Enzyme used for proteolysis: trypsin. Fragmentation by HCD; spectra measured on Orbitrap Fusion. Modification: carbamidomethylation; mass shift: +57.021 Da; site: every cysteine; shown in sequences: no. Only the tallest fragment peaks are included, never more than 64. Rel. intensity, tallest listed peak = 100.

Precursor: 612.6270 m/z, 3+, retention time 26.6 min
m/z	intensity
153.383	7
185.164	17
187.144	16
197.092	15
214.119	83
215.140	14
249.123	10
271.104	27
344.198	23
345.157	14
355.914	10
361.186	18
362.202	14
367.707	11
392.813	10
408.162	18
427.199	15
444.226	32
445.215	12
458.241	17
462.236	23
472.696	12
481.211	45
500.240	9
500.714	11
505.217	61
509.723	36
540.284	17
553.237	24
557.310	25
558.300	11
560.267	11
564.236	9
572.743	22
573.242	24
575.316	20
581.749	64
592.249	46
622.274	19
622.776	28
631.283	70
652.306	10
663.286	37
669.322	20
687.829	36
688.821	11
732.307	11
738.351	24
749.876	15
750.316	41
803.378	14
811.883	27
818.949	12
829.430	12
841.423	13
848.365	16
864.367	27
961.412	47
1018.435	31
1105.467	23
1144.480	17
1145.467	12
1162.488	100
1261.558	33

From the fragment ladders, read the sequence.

The precursor has m/z 612.6270 and charge 3+, which gives a neutral mass of 1834.859 Da.

The y series goes from the C-terminus, and its starting value is water plus a proton (19.018):
y2 271.104: +252.086 = possibly D + H (order not shown)
y3 408.162: +137.058 = H
y4 505.217: +97.055 = P
y5 592.249: +87.032 = S
y6 663.286: +71.037 = A
y7 750.316: +87.030 = S
y8 864.367: +114.051 = N
y9 961.412: +97.045 = P
y10 1018.435: +57.023 = G
y11 1105.467: +87.032 = S
y12 1162.488: +57.021 = G
y13 1261.558: +99.070 = V
Spacing between the final y ion and MH+: 574.31 = an unread stretch

Start at 1.007 (a proton) and follow the b series from the N-terminus:
b2 214.119: +213.112 = possibly G + R, or N + V (order not shown)
b3 361.186: +147.067 = F
b4 462.236: +101.050 = T
b5 575.316: +113.080 = L/I

Partial sequence: [213.112]FTLVGSGPNSASPH[252.086]. L is written for L/I.

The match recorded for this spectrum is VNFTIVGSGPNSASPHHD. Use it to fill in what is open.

213.112 Da is VN, whose residues add up to 213.111.
252.086 Da is HD, whose residues add up to 252.086.
Total: 1834.860 Da calculated, 1834.859 Da from the precursor.

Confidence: secure, 99%
Assignments: 187.144 = internal TI-28, 197.092 = b2-17, 214.119 = b2, 215.140 = internal TI, 249.123 = internal FT, 271.104 = y2, 361.186 = b3, 408.162 = y3, 444.226 = b4-18, 462.236 = b4, 472.696 = y9-17^2, 481.211 = y9^2, 500.714 = y10-18^2, 505.217 = y4, 509.723 = y10^2, 553.237 = y11^2, 557.310 = b5-18, 572.743 = y12-18^2, 573.242 = y12-18^2+i, 575.316 = b5, 581.749 = y12^2, 592.249 = y5, 622.274 = y13-18^2, 622.776 = y13-18^2+i, 631.283 = y13^2, 663.286 = y6, 687.829 = y14^2, 732.307 = y7-18, 738.351 = y15^2, 750.316 = y7, 803.378 = y16-17^2, 811.883 = y16^2, 864.367 = y8, 961.412 = y9, 1018.435 = y10, 1105.467 = y11, 1144.480 = y12-18, 1145.467 = y12-17, 1162.488 = y12, 1261.558 = y13